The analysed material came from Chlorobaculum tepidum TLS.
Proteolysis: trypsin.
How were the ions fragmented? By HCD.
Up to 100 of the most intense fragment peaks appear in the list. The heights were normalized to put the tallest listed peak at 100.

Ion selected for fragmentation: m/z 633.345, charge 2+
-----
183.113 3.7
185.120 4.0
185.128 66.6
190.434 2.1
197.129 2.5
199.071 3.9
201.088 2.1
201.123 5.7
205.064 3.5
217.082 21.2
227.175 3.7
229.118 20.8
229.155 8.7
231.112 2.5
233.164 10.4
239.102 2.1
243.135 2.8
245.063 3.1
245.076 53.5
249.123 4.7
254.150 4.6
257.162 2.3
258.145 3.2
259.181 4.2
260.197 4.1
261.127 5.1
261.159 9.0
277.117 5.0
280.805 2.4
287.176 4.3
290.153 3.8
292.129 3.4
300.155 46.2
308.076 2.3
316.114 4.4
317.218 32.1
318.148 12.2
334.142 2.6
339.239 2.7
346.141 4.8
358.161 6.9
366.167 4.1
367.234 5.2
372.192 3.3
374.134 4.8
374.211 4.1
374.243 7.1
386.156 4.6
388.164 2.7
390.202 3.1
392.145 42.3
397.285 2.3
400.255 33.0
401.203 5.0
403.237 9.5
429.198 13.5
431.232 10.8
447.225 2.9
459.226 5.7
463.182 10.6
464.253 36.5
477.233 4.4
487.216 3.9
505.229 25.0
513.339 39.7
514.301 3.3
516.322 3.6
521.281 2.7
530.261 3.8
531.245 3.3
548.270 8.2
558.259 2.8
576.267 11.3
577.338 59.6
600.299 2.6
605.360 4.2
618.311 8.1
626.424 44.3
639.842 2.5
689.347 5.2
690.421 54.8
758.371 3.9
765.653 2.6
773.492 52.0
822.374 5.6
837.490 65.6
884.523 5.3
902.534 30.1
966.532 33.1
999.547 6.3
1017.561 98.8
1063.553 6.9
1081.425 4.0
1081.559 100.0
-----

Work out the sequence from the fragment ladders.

The precursor m/z of 633.345 at charge 2+ translates to a neutral mass of 1264.675 Da.

The y ladder begins at 19.018 (water plus a proton) and is read from the C-terminus:
y2 260.197: +241.179 = possibly K + L/I
y3 317.218: +57.021 = G
y4 464.253: +147.035 = M(+15.99)
y5 577.338: +113.085 = L/I
y6 690.421: +113.083 = L/I
y7 837.490: +147.069 = F
y8 966.532: +129.042 = E
y9 1081.559: +115.027 = D
Gap from the last y ion to MH+: 184.12 = possibly A + L/I

From a start of one proton (1.007), the b ions read from the N-terminal end:
b2 185.128: +184.121 = possibly A + L/I
b3 300.155: +115.027 = D
b4 429.198: +129.043 = E
b5 576.267: +147.069 = F
b6 689.347: +113.080 = L/I

The steps fix [gap 184.121]DEFLLM(ox)G[gap 241.179], where a mass stands for residues that they leave open. Each L may be isoleucine.

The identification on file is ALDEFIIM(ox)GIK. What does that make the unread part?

Gap 184.121 -> AL (184.121)
Gap 241.179 -> IK (241.179)
Its calculated mass is 1264.674 Da, and the precursor gives 1264.675.

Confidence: 0.99
Matched peaks:
mz,ion
1081.559,y9
1017.561,y9-CH4SO
185.128,b2
837.490,y7
577.338,y5
690.421,y6
245.076,int(DE)
773.492,y7-CH4SO
300.155,b3
626.424,y6-CH4SO
392.145,int(DEF)
513.339,y5-CH4SO
464.253,y4
966.532,y8
400.255,y4-CH4SO
317.218,y3
902.534,y8-CH4SO
505.229,int(LDEF)
217.082,int(DE-CO)
229.118,int(LD)
429.198,b4
318.148,int(IM(ox)G)
576.267,b5
431.232,int(IIM(ox)G)
233.164,int(FI-CO)
261.159,int(FI)
548.270,a5
374.243,int(FII)
1063.553,y9-H2O
358.161,int(LDE)
201.123,int(LD-CO)
689.347,b6
261.127,int(IM(ox))
277.117,int(EF)
401.203,a4
374.134,int(DEF-H2O)
249.123,int(EF-CO)
260.197,y2
374.211,int(IIM(ox))
227.175,int(II)
205.064,int(M(ox)G)
372.192,int(EFI-H2O)
390.202,int(EFI)
447.225,y4-NH3
558.259,b5-H2O
521.281,int(FIIM(ox))